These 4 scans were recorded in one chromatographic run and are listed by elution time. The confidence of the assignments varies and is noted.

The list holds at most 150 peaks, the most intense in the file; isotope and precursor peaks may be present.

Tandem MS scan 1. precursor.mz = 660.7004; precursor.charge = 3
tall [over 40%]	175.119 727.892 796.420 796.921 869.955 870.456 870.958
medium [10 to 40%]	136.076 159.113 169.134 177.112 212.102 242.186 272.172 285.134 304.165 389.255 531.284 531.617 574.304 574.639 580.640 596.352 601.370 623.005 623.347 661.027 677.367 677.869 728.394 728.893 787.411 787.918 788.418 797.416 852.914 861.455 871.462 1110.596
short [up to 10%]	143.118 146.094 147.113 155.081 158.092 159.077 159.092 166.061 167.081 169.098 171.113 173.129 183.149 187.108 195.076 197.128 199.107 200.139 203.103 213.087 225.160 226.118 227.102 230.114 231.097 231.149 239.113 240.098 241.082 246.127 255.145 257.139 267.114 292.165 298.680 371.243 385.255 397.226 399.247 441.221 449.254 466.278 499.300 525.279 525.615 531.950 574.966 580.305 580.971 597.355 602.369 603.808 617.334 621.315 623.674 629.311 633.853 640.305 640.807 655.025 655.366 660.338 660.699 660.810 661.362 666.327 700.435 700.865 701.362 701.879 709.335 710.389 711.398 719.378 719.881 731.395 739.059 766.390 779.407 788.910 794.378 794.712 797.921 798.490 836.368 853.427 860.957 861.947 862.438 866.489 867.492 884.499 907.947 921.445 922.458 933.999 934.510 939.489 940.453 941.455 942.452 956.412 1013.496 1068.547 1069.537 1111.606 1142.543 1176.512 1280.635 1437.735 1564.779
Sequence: LKFHTSRPESFAIYKR - near certain
Elemental formula: C92H142N26O23
Order not shown by the fragments: P8-E9, S10-A12, Y14-K15
Explained peaks:
- 175.119: y1
- 466.278: y3
- 884.499: y7
- 1110.596: y9
- 633.853: y10++
- 677.367: y11++
- 727.892: y12++
- 796.420: y13++
- 531.284: y13+++
- 869.955: y14++
- 580.305: y14+++
- 933.999: y15++
- 623.005: y15+++
- 242.186: b2
- 389.255: b3
- 701.362: b12++
- 158.092: y1-NH3
- 449.254: y3-NH3
- 866.489: y7-H2O
- 719.378: y12-NH3++
- 787.411: y13-H2O++
- 860.957: y14-H2O++
- 225.160: b2-NH3
- 371.243: b3-H2O
- 255.145: b4-NH3++
- 655.025: precursor-NH3+++
- 660.699: precursor+++
- 199.107: int(PE-CO)
- 227.102: int(PE)
- 239.113: int(HT)
- 257.139: int(FH-CO)
- 285.134: int(FH)
- 292.165: int(YK)
- 136.076: Y immonium
- 531.617: y13+++ isotope
- 531.950: y13+++ 2nd isotope
- 580.640: y14+++ isotope
- 580.971: y14+++ 2nd isotope
- 655.366: precursor-NH3+++ isotope
- 661.027: precursor+++ isotope
- 661.362: precursor+++ 2nd isotope
- 677.869: y11++ isotope
- 719.881: y12-NH3++ isotope
- 728.394: y12++ isotope
- 728.893: y12++ 2nd isotope
- 796.921: y13++ isotope
- 797.416: y13++ 2nd isotope
- 797.921: y13++ 3rd isotope
- 861.455: y14-H2O++ isotope
- 867.492: y7-H2O isotope
- 870.456: y14++ isotope
- 870.958: y14++ 2nd isotope
- 871.462: y14++ 3rd isotope
- 1111.606: y9 isotope

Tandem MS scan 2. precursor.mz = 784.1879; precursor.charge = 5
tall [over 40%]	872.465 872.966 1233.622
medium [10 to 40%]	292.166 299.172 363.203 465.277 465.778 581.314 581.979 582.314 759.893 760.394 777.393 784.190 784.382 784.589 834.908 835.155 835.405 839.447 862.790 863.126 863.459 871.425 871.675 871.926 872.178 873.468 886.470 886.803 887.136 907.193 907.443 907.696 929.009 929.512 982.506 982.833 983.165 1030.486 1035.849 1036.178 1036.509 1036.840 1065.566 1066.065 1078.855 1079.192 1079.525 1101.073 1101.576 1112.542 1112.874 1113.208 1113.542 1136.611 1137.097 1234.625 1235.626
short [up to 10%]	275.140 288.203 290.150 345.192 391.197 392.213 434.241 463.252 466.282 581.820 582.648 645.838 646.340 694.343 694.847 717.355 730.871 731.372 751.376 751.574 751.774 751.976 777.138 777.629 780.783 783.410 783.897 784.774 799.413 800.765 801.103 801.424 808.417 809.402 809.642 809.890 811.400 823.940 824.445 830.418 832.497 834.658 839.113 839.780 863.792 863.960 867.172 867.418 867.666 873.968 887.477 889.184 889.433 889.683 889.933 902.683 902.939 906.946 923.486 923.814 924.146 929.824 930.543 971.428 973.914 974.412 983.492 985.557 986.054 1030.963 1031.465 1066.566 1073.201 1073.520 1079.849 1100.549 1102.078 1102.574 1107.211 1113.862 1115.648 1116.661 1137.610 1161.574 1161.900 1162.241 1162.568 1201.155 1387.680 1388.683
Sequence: YKAAFTEC[+57.0215]C[+57.0215]QAADKAAC[+57.0215]LLPKLDELRDEGKASSAK picked at isotope +1 - very likely
Elemental formula: C166H271N47O56S3
Protein: Albumin (ALB, P02768)
Order not shown by the fragments: Y1-K2, C9-Q10, L22-D23, E24-K30, S32-K35
Explained peaks:
- 392.213: y4
- 463.252: y5
- 645.838: y12++
- 759.893: y14++
- 823.940: y15++
- 872.465: y16++
- 581.979: y16+++
- 929.009: y17++
- 985.557: y18++
- 1065.566: y19++
- 1136.611: y21++
- 800.765: y22+++
- 839.113: y23+++
- 862.790: y24+++
- 886.470: y25+++
- 982.506: y27+++
- 1035.849: y28+++
- 1078.855: y29+++
- 1112.542: y30+++
- 292.166: b2
- 363.203: b3
- 434.241: b4
- 581.314: b5
- 811.400: b7
- 971.428: b8
- 973.914: b17++
- 1387.680: y13-H2O
- 694.343: y13-H2O++
- 751.376: y14-NH3++
- 275.140: b2-NH3
- 345.192: b3-H2O
- 783.410: a7
- 290.150: int(AAF)
- 391.197: int(AAFT)
- 582.314: y16+++ isotope
- 582.648: y16+++ 2nd isotope
- 646.340: y12++ isotope
- 694.847: y13-H2O++ isotope
- 760.394: y14++ isotope
- 801.103: y22+++ isotope
- 824.445: y15++ isotope
- 839.447: y23+++ isotope
- 839.780: y23+++ 2nd isotope
- 863.126: y24+++ isotope
- 863.459: y24+++ 2nd isotope
- 863.792: y24+++ 3rd isotope
- 872.966: y16++ isotope
- 873.468: y16++ 2nd isotope
- 873.968: y16++ 3rd isotope
- 886.803: y25+++ isotope
- 887.136: y25+++ 2nd isotope
- 887.477: y25+++ 3rd isotope
- 929.512: y17++ isotope
- 974.412: b17++ isotope
- 982.833: y27+++ isotope
- 983.165: y27+++ 2nd isotope
- 983.492: y27+++ 3rd isotope
- 986.054: y18++ isotope
- 1036.178: y28+++ isotope
- 1036.509: y28+++ 2nd isotope
- 1036.840: y28+++ 3rd isotope
- 1066.065: y19++ isotope
- 1066.566: y19++ 2nd isotope
- 1079.192: y29+++ isotope
- 1079.525: y29+++ 2nd isotope
- 1112.874: y30+++ isotope
- 1113.208: y30+++ 2nd isotope
- 1113.542: y30+++ 3rd isotope
- 1388.683: y13-H2O isotope

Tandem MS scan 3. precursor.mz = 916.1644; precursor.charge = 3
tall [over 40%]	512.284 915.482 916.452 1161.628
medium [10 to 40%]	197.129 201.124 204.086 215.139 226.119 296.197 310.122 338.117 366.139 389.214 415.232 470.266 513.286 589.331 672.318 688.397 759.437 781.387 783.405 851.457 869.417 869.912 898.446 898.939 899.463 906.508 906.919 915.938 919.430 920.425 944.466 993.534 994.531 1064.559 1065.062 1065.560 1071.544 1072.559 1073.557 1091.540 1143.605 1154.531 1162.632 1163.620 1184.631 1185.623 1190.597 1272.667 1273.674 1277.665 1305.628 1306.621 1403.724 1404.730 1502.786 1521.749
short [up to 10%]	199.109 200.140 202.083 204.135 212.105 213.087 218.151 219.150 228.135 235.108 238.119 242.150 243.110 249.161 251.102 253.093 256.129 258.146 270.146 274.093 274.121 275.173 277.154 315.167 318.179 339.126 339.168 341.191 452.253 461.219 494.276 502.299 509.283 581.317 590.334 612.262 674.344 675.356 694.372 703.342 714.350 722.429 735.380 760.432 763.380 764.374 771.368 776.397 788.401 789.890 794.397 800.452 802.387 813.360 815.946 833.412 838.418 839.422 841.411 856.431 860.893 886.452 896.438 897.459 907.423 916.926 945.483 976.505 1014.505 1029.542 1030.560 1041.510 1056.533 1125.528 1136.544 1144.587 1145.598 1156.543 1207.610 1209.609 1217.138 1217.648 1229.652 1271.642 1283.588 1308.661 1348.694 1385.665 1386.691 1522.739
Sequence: LTVSSLQESGLKVNQPASFAVSLNGAK picked at isotope +1 - very likely
Elemental formula: C120H201N33O40
Protein: Filamin-A (FLNA, P21333)
Order not shown by the fragments: L1-T2, V3-S9, G10-L11, N14-Q15, A26-K27
Explained peaks:
- 218.151: y2
- 275.173: y3
- 389.214: y4
- 502.299: y5
- 589.331: y6
- 688.397: y7
- 759.437: y8
- 906.508: y9
- 993.534: y10
- 1064.559: y11
- 1161.628: y12
- 581.317: y12++
- 1403.724: y14
- 1502.786: y15
- 815.946: y16++
- 215.139: b2
- 945.483: b9
- 1029.542: b20++
- 200.140: y2-H2O
- 201.124: y2-NH3
- 258.146: y3-NH3
- 976.505: y10-NH3
- 1143.605: y12-H2O
- 1144.587: y12-NH3
- 1272.667: y13-NH3
- 1386.691: y14-NH3
- 197.129: b2-H2O
- 296.197: b3-H2O
- 470.266: b5-H2O
- 238.119: int(PAS-H2O)
- 243.110: int(NGA)
- 256.129: int(PAS)
- 315.167: int(SLN)
- 318.179: int(FAV)
- 590.334: y6 isotope
- 994.531: y10 isotope
- 1065.560: y11 isotope
- 1145.598: y12-NH3 isotope
- 1162.632: y12 isotope
- 1273.674: y13-NH3 isotope
- 1404.730: y14 isotope

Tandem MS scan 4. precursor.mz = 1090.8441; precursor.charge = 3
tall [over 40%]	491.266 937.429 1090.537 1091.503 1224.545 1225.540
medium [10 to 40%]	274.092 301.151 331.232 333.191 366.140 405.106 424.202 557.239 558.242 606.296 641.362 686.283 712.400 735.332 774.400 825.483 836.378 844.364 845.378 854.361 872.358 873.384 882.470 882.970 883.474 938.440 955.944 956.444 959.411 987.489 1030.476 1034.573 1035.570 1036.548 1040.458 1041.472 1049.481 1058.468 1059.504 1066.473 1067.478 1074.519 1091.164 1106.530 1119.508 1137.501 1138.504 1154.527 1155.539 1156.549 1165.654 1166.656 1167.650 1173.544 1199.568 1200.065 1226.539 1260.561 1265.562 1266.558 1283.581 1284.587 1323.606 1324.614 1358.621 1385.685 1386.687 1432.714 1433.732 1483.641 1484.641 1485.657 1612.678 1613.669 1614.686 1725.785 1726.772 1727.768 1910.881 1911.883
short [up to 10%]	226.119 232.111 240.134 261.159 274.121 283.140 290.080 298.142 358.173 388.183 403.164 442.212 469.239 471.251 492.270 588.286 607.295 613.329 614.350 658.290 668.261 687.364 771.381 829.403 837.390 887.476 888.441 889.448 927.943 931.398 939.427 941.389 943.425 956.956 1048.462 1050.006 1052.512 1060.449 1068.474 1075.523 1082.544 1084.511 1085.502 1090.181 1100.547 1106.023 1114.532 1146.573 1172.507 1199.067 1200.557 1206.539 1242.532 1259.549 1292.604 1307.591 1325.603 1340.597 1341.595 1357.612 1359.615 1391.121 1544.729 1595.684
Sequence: LK[+42.0106]C[+57.0215]DEWSVNSVGKIEC[+57.0215]VSAETTEDC[+57.0215]IAK - toss-up; [+42.0106]-LKC[+57.0215]DEWSVNSVGKIEC[+57.0215]VSAETTEDC[+57.0215]IAK - toss-up
Protein: Serotransferrin (TF, P02787)
Explained peaks for the leading candidate:
- 331.232: y3
- 491.266: y4
- 606.296: y5
- 735.332: y6
- 836.378: y7
- 937.429: y8
- 1066.473: y9
- 1137.501: y10
- 1224.545: y11
- 1323.606: y12
- 1483.641: y13
- 1612.678: y14
- 1725.785: y15
- 1910.881: y17
- 955.944: y17++
- 1106.023: y20++
- 1155.539: y21++
- 1199.067: y22++
- 588.286: y5-H2O
- 1048.462: y9-H2O
- 1119.508: y10-H2O
- 1206.539: y11-H2O
- 1595.684: y14-NH3
- 1283.581: y23-NH3++
- 283.140: int(SVN-H2O)
- 301.151: int(SVN)
- 358.173: int(NSVG)
- 388.183: int(SVNS)
- 403.164: int(EWS)
- 405.106: int(C[+57.0215]DE)
- 492.270: y4 isotope
- 607.295: y5 isotope
- 938.440: y8 isotope
- 956.444: y17++ isotope
- 1067.478: y9 isotope
- 1068.474: y9 2nd isotope
- 1138.504: y10 isotope
- 1199.568: y22++ isotope
- 1200.065: y22++ 2nd isotope
- 1200.557: y22++ 3rd isotope
- 1225.540: y11 isotope
- 1226.539: y11 2nd isotope
- 1324.614: y12 isotope
- 1484.641: y13 isotope
- 1485.657: y13 2nd isotope
- 1613.669: y14 isotope
- 1614.686: y14 2nd isotope
- 1911.883: y17 isotope

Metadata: The sample material stems from Homo sapiens. The study tests a serum- and albumin-free culture approach for adipose-derived stem cells (ASCs) and uses it to assess how hypoxia changes the ASC proteome. ASCs from three donors were preconditioned for 24 h at 20 % or 1 % oxygen. Conditioned medium was split into a secretome (>30 kDa) and a peptidome (3–30 kDa) fraction, cell lysates gave the proteome, and each was measured in four biological replicates by label-free LC-MS/MS. Sample conditions: strain: primary adipose-derived stem cells; medium: StemPro E8 serum- and albumin-free medium; time: 24 h preconditioning; method: nanoUPLC C18 reversed phase, Q Exactive Plus, positive mode, label-free. Proteolysis: trypsin. Fragmented using HCD.